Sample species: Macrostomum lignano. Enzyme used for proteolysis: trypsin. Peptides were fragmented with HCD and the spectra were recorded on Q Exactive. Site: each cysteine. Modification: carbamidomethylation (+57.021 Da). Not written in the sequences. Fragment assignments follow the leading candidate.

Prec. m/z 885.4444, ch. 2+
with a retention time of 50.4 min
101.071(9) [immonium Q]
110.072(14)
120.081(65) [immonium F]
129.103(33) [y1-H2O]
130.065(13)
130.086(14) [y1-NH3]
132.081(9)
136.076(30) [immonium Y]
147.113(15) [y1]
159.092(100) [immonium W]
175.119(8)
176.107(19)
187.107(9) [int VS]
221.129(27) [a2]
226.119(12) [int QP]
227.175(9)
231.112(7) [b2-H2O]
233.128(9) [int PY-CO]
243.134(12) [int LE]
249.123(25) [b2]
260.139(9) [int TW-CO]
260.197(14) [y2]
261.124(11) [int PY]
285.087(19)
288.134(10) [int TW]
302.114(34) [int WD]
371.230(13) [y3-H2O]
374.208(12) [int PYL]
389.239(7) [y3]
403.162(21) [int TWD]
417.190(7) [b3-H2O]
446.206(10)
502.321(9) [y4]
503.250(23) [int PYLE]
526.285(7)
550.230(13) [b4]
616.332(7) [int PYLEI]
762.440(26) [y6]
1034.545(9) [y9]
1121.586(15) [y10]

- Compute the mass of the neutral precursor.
  The calculation (m/z − 1.00728) × 2 returns 1768.874 Da.

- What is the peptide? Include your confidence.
  FTWDVSGSQPYLEIK
Match confidence: 0.99

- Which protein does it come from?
  Contactin (BOX15_Mlig029550g1, A0A267ELW5), residues 591 to 605 (shared; other genes: 4).

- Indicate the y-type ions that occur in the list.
  y1, y2, y3, y4, y6, y9 and y10.

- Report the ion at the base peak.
  m/z 159.092 = immonium W; the immonium ion of tryptophan.